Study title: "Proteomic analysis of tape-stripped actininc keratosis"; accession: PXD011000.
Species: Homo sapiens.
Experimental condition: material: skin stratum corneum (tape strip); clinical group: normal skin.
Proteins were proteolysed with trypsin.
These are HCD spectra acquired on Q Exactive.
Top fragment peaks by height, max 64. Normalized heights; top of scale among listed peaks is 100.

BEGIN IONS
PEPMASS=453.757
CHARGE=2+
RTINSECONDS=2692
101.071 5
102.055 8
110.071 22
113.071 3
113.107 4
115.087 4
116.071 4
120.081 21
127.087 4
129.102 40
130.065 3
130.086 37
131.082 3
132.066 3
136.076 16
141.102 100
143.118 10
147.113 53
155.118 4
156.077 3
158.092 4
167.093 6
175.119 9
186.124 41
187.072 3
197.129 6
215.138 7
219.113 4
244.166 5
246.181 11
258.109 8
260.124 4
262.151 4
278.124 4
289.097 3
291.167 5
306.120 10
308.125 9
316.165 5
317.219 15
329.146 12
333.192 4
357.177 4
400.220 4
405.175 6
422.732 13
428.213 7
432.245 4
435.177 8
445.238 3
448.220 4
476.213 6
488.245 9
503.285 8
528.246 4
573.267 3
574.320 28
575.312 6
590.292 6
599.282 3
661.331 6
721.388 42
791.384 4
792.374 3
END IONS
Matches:
- [+57.0215]-KFAADAVK - 85%
Mods: carbamidomethylation on the N-terminus
Monoisotopic mass: 905.4971 Da
Explained intensity: 52%
Cleavages seen: 7 of 7
Protein match: Transaldolase (TALDO1, P37837)
Position in protein: 314-321
Labelled peaks: 147.113 is y1 | 246.181 is y2 | 317.219 is y3 | 432.245 is y4 | 503.285 is y5 | 574.320 is y6 | 721.388 is y7 | 186.124 is b1 | 333.192 is b2 | 590.292 is b5 | 661.331 is b6 | 129.102 is y1-H2O | 130.086 is y1-NH3 | 316.165 is b2-NH3 | 573.267 is b5-NH3 | 445.238 is p-NH3(2+) | 187.072 is internal-AD | 219.113 is internal-FA | 258.109 is internal-AAD | 329.146 is internal-AADA | 357.177 is internal-ADAV | 405.175 is internal-FAAD | 120.081 is imm F